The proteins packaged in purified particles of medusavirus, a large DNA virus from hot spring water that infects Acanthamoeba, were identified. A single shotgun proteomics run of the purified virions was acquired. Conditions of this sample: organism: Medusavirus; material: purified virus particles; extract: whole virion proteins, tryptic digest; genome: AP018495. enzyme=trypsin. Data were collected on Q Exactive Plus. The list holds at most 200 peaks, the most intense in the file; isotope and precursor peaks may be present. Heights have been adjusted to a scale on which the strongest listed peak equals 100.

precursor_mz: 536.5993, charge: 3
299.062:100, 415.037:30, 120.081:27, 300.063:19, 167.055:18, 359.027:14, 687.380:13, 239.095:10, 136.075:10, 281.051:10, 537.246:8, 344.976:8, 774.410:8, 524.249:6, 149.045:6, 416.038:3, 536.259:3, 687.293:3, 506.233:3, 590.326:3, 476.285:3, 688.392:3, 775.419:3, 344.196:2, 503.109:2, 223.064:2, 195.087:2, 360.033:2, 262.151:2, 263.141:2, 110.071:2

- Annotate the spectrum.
  110.071 -> H immonium | 120.081 -> F immonium | 136.075 -> Y immonium | 195.087 -> b2 | 262.151 -> y2 | 344.196 -> y6(2+) | 476.285 -> y4 | 506.233 -> b5-H2O | 524.249 -> b5 | 590.326 -> y5 | 687.380 -> y6 | 774.410 -> y7 | 775.419 -> y7 iso1

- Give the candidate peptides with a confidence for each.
  1) HGTLDYFSPNTISR (99%)